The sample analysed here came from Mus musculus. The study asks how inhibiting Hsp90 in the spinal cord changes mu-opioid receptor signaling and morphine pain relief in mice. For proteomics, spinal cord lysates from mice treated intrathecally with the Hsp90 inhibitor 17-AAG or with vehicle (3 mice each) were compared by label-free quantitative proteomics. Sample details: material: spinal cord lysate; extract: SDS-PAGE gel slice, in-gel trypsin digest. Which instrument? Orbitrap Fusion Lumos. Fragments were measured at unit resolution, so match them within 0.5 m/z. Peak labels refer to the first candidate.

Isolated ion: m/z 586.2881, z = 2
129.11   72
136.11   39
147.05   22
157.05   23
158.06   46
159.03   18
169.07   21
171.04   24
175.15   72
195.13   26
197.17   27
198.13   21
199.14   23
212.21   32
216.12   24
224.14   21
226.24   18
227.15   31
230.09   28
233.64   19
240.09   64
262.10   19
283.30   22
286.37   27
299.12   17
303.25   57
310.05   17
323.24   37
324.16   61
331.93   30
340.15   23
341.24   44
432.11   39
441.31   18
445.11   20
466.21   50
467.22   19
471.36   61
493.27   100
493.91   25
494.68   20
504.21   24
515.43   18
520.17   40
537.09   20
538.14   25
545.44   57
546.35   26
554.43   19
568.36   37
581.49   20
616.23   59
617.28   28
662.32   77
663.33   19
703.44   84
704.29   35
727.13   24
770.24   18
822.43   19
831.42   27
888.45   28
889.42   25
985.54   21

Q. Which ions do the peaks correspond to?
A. 175.15 y1; 303.25 y2; 432.11 y3; 545.44 y4; 616.23 y5; 703.44 y6; 831.42 y7; 240.09 b2; 341.24 b3; 323.24 b3-H2O; 324.16 b3-NH3; 212.21 a2; 441.31 a4; 546.35 y4 iso1; 617.28 y5 iso1; 704.29 y6 iso1

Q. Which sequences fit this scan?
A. [-17.0265]-QQTQSALEQR
Reliability: confident